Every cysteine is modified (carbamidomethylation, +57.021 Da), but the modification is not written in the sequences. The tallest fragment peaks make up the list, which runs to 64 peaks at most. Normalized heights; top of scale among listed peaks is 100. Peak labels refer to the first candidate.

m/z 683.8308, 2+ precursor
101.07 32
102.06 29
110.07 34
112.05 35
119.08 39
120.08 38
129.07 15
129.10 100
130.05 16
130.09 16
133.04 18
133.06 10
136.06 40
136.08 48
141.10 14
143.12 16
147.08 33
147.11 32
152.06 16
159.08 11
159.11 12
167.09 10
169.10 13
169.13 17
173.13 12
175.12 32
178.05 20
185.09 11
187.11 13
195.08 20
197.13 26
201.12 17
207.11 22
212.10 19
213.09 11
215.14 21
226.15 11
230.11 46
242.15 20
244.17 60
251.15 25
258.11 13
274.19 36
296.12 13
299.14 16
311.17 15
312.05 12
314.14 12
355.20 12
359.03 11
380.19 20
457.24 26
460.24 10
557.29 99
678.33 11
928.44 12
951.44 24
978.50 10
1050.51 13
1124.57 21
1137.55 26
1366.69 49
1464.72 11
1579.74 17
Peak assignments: 147.11 [y1] | 678.33 [y6] | 951.44 [y8] | 1050.51 [y9] | 1137.55 [y10] | 230.11 [b2] | 129.10 [y1-H2O] | 130.09 [y1-NH3] | 212.10 [b2-H2O] | 213.09 [b2-NH3] | 299.14 [b3-H2O] | 101.07 [imm(Q)] | 133.04 [imm(C(cam))]
First choice: TQSVCLDDTTVK, fairly confident, 90%
Modifications: only the fixed ones; Chemical formula: C55H95N15O23S; Theoretical neutral mass: 1365.6446 Da; Precursor mass error: +1.8 ppm; Cleavages seen: 5 of 11; Organism: Mus musculus; Order not fixed by the main ion series: T1-Q2, C5-L6, D7-V11

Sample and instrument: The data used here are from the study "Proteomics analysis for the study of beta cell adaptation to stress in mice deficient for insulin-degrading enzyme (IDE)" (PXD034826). Organism: Mus musculus. The peptides result from digestion with trypsin. Which instrument? timsTOF. Processing: isotope clusters collapsed and converted to charge 1; other peaks left as measured.